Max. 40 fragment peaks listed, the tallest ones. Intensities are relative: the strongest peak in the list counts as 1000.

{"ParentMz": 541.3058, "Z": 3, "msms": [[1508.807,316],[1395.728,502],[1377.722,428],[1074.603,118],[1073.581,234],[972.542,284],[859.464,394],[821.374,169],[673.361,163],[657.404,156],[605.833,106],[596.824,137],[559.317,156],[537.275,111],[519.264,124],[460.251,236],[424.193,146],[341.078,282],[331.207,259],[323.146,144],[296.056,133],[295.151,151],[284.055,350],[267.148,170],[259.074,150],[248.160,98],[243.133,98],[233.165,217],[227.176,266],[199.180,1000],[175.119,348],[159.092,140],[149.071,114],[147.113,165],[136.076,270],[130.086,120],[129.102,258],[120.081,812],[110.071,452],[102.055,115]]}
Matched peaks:
- imm(E), 102.055
- imm(H), 110.071
- y1, 175.119
- a2, 199.180
- b2, 227.176
- internal GGAH, 323.146
- y3, 331.207
- y4, 460.251
- y5, 559.317
- y11-H2O++, 596.824
- y11++, 605.833
- y6, 673.361
- y8, 859.464
- y9, 972.542
- y10, 1073.581
- y14-H2O, 1377.722
- y14, 1395.728
- y15, 1508.807
Best candidate: LLGGAHTLSVNVEGVR
Certainty: confident
Could also be: none in contention
Elemental formula: C70H120N22O22; Monoisotopic mass: 1620.8948 Da; Matched intensity: 56%; Bond coverage: 11 of 15; Protein: 54 kDa nucleoporin (nup54, A0A8M9PCH0); Position in protein: 300-315; Taxon: Danio rerio; Precursor neutral mass: 1620.896 Da; Stretches of unproven order: G3-A5, S9-V10, G14-V15

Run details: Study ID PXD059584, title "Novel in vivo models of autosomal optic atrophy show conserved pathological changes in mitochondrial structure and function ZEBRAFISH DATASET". Sampled organism(s): Danio rerio. Sample conditions: material: larval heads. The digestion used trypsin. Data were collected on Q Exactive. Fragments with a clear isotope pattern were recalculated as singly charged ions.